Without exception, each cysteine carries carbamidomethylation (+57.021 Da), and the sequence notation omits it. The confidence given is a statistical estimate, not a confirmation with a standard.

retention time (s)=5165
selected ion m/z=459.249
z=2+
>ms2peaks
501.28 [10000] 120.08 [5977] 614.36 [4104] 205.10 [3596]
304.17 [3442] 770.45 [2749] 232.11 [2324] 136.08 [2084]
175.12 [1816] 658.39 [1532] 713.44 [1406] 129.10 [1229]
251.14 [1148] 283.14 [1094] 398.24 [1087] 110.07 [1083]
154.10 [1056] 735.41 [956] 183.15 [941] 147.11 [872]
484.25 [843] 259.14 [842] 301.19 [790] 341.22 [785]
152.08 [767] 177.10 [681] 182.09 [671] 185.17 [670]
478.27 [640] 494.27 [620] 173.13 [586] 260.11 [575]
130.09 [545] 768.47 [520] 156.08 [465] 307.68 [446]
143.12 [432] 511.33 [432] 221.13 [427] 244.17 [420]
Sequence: CVFLGPPK [confident, 99%]
Formula: C43H68N10O10S
Matched intensity: 26%
Backbone bonds with an ion: 6 of 7
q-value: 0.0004
Protein: Zinc phosphodiesterase ELAC protein 2 (ELAC2, A0A8V1ANQ0)
Protein's organism: Gallus gallus
Fragment assignments: imm F at 120.08 | y1-H2O at 129.10 | y1-NH3 at 130.09 | y1 at 147.11 | a2 at 232.11 | y2 at 244.17 | b2 at 260.11 | y3 at 341.22 | y4 at 398.24 | y5 at 511.33 | y6 at 658.39

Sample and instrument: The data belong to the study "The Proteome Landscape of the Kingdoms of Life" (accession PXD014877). The sample: organism: Gallus gallus; fraction: high-pH fraction 7. Proteins were subjected to digestion with trypsin. The peptide ions were fragmented by HCD; the mass spectrometer was Q Exactive.